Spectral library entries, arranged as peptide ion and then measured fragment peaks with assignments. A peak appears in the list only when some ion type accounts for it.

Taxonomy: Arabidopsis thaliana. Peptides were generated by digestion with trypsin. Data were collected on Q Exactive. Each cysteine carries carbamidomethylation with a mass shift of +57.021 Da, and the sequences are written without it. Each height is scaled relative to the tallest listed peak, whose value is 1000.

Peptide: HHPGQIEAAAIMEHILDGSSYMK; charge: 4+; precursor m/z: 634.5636
	{129.103, 201} <y1-H2O+>
	{130.087, 145} <y1-NH3+>
	{136.077, 301} <imm. Y>
	{147.114, 237} <y1+>
	{157.134, 100} <internal AI-CO>
	{185.129, 73} <internal AI>
	{214.120, 123} <internal AAA>
	{243.136, 86} <internal IE>
	{247.131, 100} <a2+>
	{267.111, 72} <internal EH>
	{275.127, 1000} <b2+>
	{278.155, 174} <y2+>
	{279.134, 438} <b5++>
	{283.142, 141} <internal PGQ>
	{335.677, 153} <b6++>
	{343.161, 79} <internal EAAA>
	{398.151, 101} <internal MEH>
	{400.198, 391} <b7++>
	{429.199, 158} <b4+>
	{435.717, 314} <b8++>
	{441.218, 80} <y3+>
	{471.236, 121} <b9++>
	{511.237, 95} <internal IMEH>
	{525.271, 73} <internal PGQIE>
	{528.253, 72} <y4+>
	{557.261, 908} <b5+>
	{575.786, 185} <y10++>
	{653.316, 89} <b6-NH3+>
	{670.348, 302} <b6+>
	{672.305, 317} <y6+>
	{705.828, 180} <y12++>
	{762.371, 147} <y13++>
	{787.330, 224} <y7+>
	{797.886, 172} <y14++>
	{799.392, 164} <b7+>
	{833.409, 183} <y15++>
	{868.923, 189} <y16++>
	{900.418, 501} <y8+>
	{933.450, 100} <y17++>
	{1013.506, 288} <y9+>
	{1150.563, 239} <y10+>
	{1279.611, 162} <y11+>
	{1410.651, 146} <y12+>
Assignment confidence: 99%

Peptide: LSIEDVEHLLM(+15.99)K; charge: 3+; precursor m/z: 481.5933
	{129.103, 119} <y1-H2O+>
	{130.087, 60} <y1-NH3+>
	{147.114, 98} <y1+>
	{173.130, 1000} <a2+>
	{183.114, 51} <b2-H2O+>
	{201.125, 335} <b2+>
	{215.140, 136} <internal IE-CO>
	{227.068, 27} <internal ED-H2O>
	{230.151, 72} <y2-CH4SO+>
	{243.135, 85} <internal IE>
	{245.078, 70} <internal ED>
	{251.151, 30} <internal HL>
	{294.150, 125} <y2+>
	{343.235, 53} <y3-CH4SO+>
	{358.163, 77} <internal IED>
	{380.194, 40} <internal EHL>
	{407.234, 85} <y3+>
	{443.249, 47} <b4+>
	{445.195, 47} <internal SIED>
	{456.321, 64} <y4-CH4SO+>
	{468.764, 34} <y8-CH4SO++>
	{500.763, 56} <y8++>
	{520.320, 85} <y4+>
	{533.286, 58} <y9-CH4SO++>
	{556.280, 101} <y9-H2O++>
	{565.285, 112} <y9++>
	{589.829, 35} <y10-CH4SO++>
	{593.379, 83} <y5-CH4SO+>
	{621.828, 47} <y10++>
	{633.344, 28} <y11-CH4SO++>
	{657.379, 136} <y5+>
	{665.342, 53} <y11++>
	{722.424, 93} <y6-CH4SO+>
	{786.422, 96} <y6+>
	{821.495, 44} <y7-CH4SO+>
	{885.491, 56} <y7+>
	{923.449, 38} <b8+>
	{936.521, 128} <y8-CH4SO+>
	{1000.520, 114} <y8+>
	{1036.538, 26} <b9+>
	{1065.564, 153} <y9-CH4SO+>
	{1111.548, 43} <y9-H2O+>
	{1129.562, 156} <y9+>
Assignment confidence: 99%

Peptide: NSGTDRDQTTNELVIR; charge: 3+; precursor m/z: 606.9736
	{159.077, 38} <internal GT>
	{174.088, 346} <a2+>
	{175.120, 453} <y1+>
	{185.094, 31} <internal TT-H2O>
	{202.083, 320} <b2+>
	{203.103, 32} <internal TT>
	{216.099, 46} <internal TN>
	{217.082, 35} <internal TD>
	{244.094, 49} <internal DQ>
	{271.178, 101} <y2-NH3+>
	{288.203, 199} <y2+>
	{387.274, 341} <y3+>
	{500.359, 414} <y4+>
	{611.388, 50} <y5-H2O+>
	{629.402, 225} <y5+>
	{672.866, 156} <y11++>
	{721.874, 41} <y12-NH3++>
	{726.414, 49} <y6-NH3+>
	{729.290, 46} <b7-NH3+>
	{743.446, 503} <y6+>
	{780.906, 191} <y13++>
	{800.415, 109} <y14-H2O++>
	{800.908, 176} <y14-NH3++>
	{809.419, 1000} <y14++>
	{843.923, 112} <y15-H2O++>
	{844.495, 241} <y7+>
	{852.940, 373} <y15++>
	{945.540, 99} <y8+>
Assignment confidence: 99%